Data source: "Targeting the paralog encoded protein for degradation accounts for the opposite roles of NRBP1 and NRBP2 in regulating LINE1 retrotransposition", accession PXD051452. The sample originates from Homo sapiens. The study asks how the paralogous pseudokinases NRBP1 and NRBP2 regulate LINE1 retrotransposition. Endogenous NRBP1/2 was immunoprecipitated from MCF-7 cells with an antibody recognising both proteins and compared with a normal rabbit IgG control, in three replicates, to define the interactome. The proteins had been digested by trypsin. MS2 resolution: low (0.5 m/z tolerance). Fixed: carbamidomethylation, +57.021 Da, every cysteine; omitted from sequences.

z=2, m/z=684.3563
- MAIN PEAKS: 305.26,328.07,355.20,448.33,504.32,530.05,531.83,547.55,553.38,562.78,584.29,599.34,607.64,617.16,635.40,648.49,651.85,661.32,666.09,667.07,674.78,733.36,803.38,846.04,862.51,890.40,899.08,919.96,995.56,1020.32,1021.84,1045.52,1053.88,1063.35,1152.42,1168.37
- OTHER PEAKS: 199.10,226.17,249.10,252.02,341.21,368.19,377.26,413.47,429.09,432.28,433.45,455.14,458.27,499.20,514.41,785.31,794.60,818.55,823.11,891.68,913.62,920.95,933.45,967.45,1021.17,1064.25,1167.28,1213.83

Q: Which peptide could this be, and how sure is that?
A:
* SLFSSIGEVE[+14.0157]SAK, very likely

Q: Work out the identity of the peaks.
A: 305.26 y3 | 448.33 y4 | 547.55 y5 | 733.36 y7 | 933.45 y9 | 1020.32 y10 | 584.29 y11++ | 635.40 b6 | 1063.35 b10 | 504.32 b5-H2O | 803.38 b8-H2O | 1045.52 b10-H2O | 1021.17 y10 iso1 | 1064.25 b10 iso1

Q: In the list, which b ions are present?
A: b6 and b10.